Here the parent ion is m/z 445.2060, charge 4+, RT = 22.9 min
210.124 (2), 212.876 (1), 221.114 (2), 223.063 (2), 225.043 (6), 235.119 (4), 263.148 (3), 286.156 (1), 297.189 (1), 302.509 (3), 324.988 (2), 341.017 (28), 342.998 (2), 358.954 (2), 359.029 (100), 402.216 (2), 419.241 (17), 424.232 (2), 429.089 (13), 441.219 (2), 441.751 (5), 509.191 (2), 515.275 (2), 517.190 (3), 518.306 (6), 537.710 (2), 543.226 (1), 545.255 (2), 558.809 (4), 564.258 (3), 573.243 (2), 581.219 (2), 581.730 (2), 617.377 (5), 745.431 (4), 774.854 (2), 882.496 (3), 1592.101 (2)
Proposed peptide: SGSC(cys)AHPHHQVVPFR (prob. 0.80)
Neutral mass: 1776.795 Da
Assigned peaks:
419.24: y3
210.12: y3²⁺
518.31: y4
617.38: y5
745.43: y6
882.50: y7
441.75: y7²⁺
558.81: y9²⁺
545.26: y13³⁺
564.26: y14³⁺
517.19: b9²⁺
581.22: b10²⁺
402.22: y3-NH3

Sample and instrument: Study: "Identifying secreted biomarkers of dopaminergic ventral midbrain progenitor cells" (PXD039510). The material is from Homo sapiens. Conditions of this sample: method: label-free LC-MS/MS, Q Exactive HF-X. Digestion: trypsin. Acquired with HCD fragmentation.